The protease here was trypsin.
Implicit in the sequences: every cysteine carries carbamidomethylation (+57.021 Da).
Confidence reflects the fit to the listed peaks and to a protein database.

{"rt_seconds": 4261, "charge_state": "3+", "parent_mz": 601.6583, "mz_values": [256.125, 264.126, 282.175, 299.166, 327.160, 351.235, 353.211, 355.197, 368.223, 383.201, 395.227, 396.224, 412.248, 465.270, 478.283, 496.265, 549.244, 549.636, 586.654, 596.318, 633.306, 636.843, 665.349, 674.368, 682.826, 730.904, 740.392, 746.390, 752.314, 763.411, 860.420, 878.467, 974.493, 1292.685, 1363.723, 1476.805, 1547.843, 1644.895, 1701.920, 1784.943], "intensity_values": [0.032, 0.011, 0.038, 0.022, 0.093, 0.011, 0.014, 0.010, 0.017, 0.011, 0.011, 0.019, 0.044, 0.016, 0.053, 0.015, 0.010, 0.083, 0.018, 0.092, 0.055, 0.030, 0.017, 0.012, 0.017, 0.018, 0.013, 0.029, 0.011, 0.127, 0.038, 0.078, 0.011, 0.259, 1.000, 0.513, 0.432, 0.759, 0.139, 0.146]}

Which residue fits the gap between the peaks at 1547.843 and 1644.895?
Delta = 97.052; match: proline (P) (residue mass 97.053).

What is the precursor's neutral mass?
The calculation (m/z − 1.00728) × 3 returns 1801.953 Da.

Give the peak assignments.
256.125 is b3 | 327.160 is b4 | 478.283 is y3 | 496.265 is y8 2+ | 596.318 is y10 2+ | 633.306 is y5-NH3 | 746.390 is y6-NH3 | 763.411 is y6 | 974.493 is y8-NH3 | 1292.685 is y11 | 1363.723 is y12 | 1476.805 is y13 | 1547.843 is y14 | 1644.895 is y15 | 1701.920 is y16

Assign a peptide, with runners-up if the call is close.
TGPAIATSLIDLGDRFR
Assignment confidence: high, 99%

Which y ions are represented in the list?
y3, y6, y8, y10, y11, y12, y13, y14, y15 and y16.

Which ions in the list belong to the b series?
b3 and b4.

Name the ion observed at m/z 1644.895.
Ion: y15. m/z: 1644.895. Corresponds to the last 15 residues (PAIATSLIDLGDRFR), charge 1+.